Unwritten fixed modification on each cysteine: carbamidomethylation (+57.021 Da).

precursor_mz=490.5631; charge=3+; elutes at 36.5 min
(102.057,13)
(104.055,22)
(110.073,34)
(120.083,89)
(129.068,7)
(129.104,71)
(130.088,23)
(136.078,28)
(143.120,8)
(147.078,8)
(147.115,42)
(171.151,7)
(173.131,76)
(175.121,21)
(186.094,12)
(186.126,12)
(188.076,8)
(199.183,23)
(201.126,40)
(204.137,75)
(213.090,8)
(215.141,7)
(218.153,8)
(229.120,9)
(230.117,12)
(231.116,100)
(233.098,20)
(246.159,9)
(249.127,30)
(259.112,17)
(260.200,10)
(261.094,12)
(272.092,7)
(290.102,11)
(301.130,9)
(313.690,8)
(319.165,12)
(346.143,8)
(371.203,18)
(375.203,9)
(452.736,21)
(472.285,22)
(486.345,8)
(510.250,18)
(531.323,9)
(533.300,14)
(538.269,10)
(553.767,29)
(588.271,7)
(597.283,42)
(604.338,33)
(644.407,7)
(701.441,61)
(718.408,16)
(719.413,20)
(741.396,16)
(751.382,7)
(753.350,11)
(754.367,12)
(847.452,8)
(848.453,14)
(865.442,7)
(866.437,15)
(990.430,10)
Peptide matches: {"EFSSDYHATLDGK": 0.99}
Elemental formula: C64H92N16O24 | Monoisotopic mass: 1468.6470 Da | Precursor error: +13.9 ppm | Protein match: Thiol reductant ABC exporter subunit CydD (cydD, A0AAW8R6M4) | Location: 289-301 | Observed mass: 1468.667 Da
Fragment annotation:
120.083	imm. F
204.137	y2
129.104	y1-H2O
147.115	y1
597.283	y11 2+
201.126	internal LD-CO
110.073	imm. H
604.338	y6
249.127	a2
553.767	y10 2+
136.078	imm. Y
130.088	y1-NH3
452.736	y8 2+
510.250	y9 2+
371.203	y7 2+
259.112	b2-H2O
741.396	y7
533.300	y5
102.057	a1
319.165	y3
186.126	y2-H2O
290.102	internal SSD
229.120	internal LD
346.143	b3-H2O
215.141	internal TL
272.092	internal SSD-H2O

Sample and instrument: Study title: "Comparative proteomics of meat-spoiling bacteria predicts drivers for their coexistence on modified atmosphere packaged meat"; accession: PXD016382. The sample: material: bacterial cells; medium: meat simulation medium; time: exponential growth phase. Protease used: trypsin. Instrument: Q Exactive HF-X; fragmentation: HCD.